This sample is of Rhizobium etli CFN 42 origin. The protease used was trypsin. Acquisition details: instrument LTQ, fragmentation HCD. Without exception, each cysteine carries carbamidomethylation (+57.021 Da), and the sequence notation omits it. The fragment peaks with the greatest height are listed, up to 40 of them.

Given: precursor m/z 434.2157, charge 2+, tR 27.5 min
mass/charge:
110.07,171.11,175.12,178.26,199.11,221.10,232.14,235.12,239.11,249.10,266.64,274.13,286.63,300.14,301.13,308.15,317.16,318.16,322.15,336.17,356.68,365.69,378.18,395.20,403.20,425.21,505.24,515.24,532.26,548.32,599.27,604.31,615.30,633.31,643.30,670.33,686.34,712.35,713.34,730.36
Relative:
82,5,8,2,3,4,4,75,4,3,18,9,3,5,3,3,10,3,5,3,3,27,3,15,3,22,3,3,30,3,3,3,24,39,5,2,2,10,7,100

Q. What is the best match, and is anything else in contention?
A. HPTHYGR, 0.99

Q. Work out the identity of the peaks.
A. {"y6": 730.36, "H immonium": 110.07, "b2": 235.12, "y5": 633.31, "y4": 532.26, "y6 2+": 365.69, "y5-H2O": 615.30, "precursor-H2O 2+": 425.21, "y4 2+": 266.64, "y3": 395.20, "y6-H2O": 712.35, "y5 2+": 317.16, "y1": 175.12, "y6-NH3": 713.34, "int PT-CO": 171.11, "y2": 232.14, "int TH": 239.11, "int TH-H2O": 221.10, "b3": 336.17, "int PT": 199.11, "y4-NH3": 515.24, "y6-H2O 2+": 356.68, "y3-NH3": 378.18, "b3-H2O": 318.16, "y5-H2O 2+": 308.15, "int HY": 301.13}

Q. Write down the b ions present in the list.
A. b2 and b3.